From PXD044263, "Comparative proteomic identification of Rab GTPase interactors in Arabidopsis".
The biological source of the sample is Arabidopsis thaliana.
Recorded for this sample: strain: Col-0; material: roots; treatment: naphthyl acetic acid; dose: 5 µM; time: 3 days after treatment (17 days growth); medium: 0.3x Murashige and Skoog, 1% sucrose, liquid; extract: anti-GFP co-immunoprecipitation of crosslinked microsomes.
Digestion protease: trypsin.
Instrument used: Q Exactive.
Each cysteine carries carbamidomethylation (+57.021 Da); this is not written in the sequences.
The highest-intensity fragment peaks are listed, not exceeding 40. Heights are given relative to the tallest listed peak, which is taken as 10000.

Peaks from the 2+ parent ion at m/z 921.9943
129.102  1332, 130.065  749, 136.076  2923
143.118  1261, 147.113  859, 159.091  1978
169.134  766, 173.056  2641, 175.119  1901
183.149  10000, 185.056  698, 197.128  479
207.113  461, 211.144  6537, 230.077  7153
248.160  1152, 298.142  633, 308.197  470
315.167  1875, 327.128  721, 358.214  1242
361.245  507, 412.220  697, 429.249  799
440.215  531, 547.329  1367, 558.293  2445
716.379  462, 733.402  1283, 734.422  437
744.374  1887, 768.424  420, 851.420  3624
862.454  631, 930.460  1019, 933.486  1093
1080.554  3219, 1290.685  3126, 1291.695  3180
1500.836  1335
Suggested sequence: DGGIPLPIFAEWWLTK (0.99)
PTMs: none
Precursor error: +1.3 ppm
Backbone bonds with an ion: 13 of 15
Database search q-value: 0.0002
Precursor neutral mass: 1841.974 Da
Residues the ladder does not order: D1-G2, P7-I8
Marked peaks: y1-H2O (129.102), y1 (147.113), imm(W) (159.091), b2 (173.056), b3 (230.077), y2 (248.160), internal-PLP (308.197), internal-PIF (358.214), y3 (361.245), a5 (412.220), internal-PIFA (429.249), b5 (440.215), y4 (547.329), internal-PIFAE (558.293), y5-NH3 (716.379), y5 (733.402), internal-PIFAEW (744.374), y6 (862.454), y7 (933.486), y8 (1080.554), y10 (1290.685), y10 iso1 (1291.695), y12 (1500.836)